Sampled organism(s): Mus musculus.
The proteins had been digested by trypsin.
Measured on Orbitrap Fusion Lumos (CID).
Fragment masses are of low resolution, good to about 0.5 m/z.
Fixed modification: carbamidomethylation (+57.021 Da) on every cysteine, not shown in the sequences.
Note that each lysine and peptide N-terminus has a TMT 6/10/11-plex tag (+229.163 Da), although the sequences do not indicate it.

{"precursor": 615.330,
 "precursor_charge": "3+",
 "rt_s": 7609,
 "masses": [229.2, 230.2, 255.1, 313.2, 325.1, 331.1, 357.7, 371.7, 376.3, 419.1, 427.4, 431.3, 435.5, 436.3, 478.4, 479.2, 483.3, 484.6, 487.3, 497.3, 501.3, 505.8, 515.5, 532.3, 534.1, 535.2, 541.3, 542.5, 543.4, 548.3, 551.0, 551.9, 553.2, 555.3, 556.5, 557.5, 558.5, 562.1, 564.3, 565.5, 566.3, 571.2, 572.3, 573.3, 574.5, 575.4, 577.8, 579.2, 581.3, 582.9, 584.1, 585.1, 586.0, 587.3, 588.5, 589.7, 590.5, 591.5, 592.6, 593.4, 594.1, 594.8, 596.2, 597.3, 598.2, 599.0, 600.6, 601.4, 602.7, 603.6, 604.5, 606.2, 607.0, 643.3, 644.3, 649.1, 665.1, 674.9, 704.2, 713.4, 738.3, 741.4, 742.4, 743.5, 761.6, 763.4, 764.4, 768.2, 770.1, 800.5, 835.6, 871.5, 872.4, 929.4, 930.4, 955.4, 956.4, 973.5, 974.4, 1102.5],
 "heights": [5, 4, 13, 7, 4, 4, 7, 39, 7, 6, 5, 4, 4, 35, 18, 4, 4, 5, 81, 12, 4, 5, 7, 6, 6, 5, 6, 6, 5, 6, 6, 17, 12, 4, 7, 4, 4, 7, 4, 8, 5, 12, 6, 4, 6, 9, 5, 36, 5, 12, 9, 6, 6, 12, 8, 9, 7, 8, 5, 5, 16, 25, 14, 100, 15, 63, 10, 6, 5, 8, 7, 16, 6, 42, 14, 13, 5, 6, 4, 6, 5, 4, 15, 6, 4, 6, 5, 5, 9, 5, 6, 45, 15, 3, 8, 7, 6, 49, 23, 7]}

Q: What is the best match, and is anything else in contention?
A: {"TPSQVEPLNTEIMR": "almost certain, 99%"}

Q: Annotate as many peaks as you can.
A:
| m/z | ion |
|---|---|
| 331.1 | b1 |
| 371.7 | b5^2 |
| 436.3 | b6^2 |
| 478.4 | y8-H2O^2 |
| 487.3 | y8^2 or a3 |
| 497.3 | b3-H2O |
| 548.3 | y4 |
| 551.9 | y9^2 |
| 643.3 | b4 |
| 644.3 | b4 iso1 |
| 649.1 | b10^2 |
| 742.4 | b5 |
| 743.5 | b5 iso1 |
| 763.4 | y6 |
| 770.1 | b12^2 |
| 871.5 | b6 |
| 872.4 | b6 iso1 |
| 973.5 | y8 |
| 974.4 | y8 iso1 |
| 1102.5 | y9 |

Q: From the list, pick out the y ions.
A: y4, y6, y8 and y9.

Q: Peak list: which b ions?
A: b1, b4, b5, b6, b10 and b12.

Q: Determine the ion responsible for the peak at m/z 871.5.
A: m/z 871.5 is identified as b6, representing the first 6 residues (TPSQVE), charge 1+.